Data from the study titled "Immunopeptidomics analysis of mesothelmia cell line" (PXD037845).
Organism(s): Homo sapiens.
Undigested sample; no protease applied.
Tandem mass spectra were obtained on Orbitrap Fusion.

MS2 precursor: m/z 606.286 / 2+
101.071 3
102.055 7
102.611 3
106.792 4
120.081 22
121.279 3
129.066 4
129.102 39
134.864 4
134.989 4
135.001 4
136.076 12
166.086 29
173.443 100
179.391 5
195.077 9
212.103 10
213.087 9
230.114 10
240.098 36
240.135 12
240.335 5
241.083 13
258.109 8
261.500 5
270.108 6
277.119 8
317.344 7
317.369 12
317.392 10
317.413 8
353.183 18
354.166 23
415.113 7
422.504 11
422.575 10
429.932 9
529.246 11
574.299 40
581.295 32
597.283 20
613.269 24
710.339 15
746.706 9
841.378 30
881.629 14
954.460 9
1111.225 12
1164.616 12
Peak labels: a1 at 101.071 | imm(E) at 102.055 | imm(F) at 120.081 | y1 at 166.086 | a2 at 230.114 | b2-18 at 240.098 | b2-17 at 241.083 | b2 at 258.109 | y2-18 at 277.119 | b3-18 at 353.183 | b3-17 at 354.166 | y5 at 581.295 | prec-18(2+) at 597.283 | b5-18 at 613.269 | y6 at 710.339 | y7 at 841.378 | y8 at 954.460
Putative IDs:
* QEIMEKGTEF: near certain
Elemental formula: C52H82N12O19S
Calculated mass: 1210.5540 Da
Explained intensity: 43%
Bond coverage: 5 of 9
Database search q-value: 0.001
Protein: Nucleus accumbens-associated protein 1 (NACC1, Q96RE7)
Organism: Homo sapiens
Neutral mass: 1210.557 Da
Order not shown by the fragments: Q1-E2, K6-E9